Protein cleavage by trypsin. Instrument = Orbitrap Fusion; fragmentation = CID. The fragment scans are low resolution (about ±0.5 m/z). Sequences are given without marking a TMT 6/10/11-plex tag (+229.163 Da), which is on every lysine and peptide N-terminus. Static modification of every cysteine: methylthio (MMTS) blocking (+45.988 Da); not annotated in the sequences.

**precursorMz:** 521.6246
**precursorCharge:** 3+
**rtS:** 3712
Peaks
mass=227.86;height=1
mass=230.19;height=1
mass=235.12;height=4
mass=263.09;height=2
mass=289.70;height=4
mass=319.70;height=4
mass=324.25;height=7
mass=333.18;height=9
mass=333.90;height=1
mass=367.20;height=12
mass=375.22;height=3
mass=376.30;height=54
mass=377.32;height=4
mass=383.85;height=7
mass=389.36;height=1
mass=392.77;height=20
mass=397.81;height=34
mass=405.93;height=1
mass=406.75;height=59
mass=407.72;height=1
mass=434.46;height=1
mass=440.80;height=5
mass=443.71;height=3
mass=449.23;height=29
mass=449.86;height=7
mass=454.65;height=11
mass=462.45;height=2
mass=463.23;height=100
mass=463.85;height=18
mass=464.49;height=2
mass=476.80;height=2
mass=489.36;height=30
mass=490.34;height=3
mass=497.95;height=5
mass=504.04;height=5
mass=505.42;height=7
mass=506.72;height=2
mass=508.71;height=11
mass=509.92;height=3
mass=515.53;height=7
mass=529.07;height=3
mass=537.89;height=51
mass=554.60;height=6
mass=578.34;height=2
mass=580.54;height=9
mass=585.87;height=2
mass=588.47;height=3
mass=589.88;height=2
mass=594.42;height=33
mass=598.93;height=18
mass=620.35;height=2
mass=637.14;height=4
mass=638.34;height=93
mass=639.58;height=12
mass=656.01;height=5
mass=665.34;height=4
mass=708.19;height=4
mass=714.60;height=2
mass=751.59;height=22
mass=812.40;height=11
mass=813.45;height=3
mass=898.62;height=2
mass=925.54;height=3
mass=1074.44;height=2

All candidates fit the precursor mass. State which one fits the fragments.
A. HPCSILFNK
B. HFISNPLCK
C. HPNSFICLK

Option: C; peptide: HPNSFICLK.

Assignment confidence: 0.99
Peak labels:
| m/z | ion |
|---|---|
| 376.30 | y_1 |
| 489.36 | y_2 |
| 638.34 | y_3 |
| 319.70 | y_3++ |
| 751.59 | y_4 |
| 449.86 | y_5++ |
| 598.93 | y_8++ |
| 367.20 | b_1 |
| 578.34 | b_3 |
| 289.70 | b_3++ |
| 665.34 | b_4 |
| 333.18 | b_4++ |
| 812.40 | b_5 |
| 406.75 | b_5++ |
| 925.54 | b_6 |
| 463.23 | b_6++ |
| 1074.44 | b_7 |
| 537.89 | b_7++ |
| 594.42 | b_8++ |
| 589.88 | y_8-H2O++ |
| 324.25 | b_4-H2O++ |
| 397.81 | b_5-H2O++ |
| 454.65 | b_6-H2O++ or b_6-NH3++ |
| 377.32 | y_1 13C |
| 490.34 | y_2 13C |
| 813.45 | b_5 13C |